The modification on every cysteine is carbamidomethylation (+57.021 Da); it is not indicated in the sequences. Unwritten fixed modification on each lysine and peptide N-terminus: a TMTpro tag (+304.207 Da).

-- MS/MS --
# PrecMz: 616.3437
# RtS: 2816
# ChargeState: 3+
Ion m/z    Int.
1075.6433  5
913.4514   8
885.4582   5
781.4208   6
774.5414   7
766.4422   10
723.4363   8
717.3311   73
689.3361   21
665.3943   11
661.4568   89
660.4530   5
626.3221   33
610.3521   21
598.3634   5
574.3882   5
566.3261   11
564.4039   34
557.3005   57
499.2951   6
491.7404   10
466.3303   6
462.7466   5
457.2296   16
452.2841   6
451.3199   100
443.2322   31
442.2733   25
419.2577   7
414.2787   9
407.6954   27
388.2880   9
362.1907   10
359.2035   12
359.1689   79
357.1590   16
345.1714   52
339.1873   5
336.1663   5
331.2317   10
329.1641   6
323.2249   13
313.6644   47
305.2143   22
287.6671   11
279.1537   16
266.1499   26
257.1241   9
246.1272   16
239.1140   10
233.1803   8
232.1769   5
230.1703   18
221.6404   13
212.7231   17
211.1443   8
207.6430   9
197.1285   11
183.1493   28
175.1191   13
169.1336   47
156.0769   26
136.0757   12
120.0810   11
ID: HDCPVCLPLK [0.99]
Modified residues: only the fixed ones
Formula: C69[13C]14H137N17[15N]4O21S2
Theoretical neutral mass: 1846.0090 Da
Share of listed intensity explained: 57%
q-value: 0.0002
Stretches of unproven order: none
Fragment assignments: internal PV-CO (169.1336) | internal LP-CO (183.1493) | internal PV (197.1285) | internal LP (211.1443) | b1^2 (221.6404) | b2^2 (279.1537) | intact tag (305.2143) | y3^2 (331.2317) | internal CPV (357.1590) | b3^2 (359.1689) | b4^2 (407.6954) | a1 (414.2787) | b1 (442.2733) | y1 (451.3199) | b5^2 (457.2296) | b2 (557.3005) | y2 (564.4039) | y3 (661.4568) | a3 (689.3361) | b3 (717.3311) | y4 (774.5414) | a5 (885.4582) | b5 (913.4514)

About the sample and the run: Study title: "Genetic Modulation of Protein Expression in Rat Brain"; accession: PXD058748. The sample analysed here came from Rattus norvegicus. The sample: material: whole brain. The peptides come from proteins digested with trypsin. Data were collected with HCD fragmentation on Orbitrap Fusion.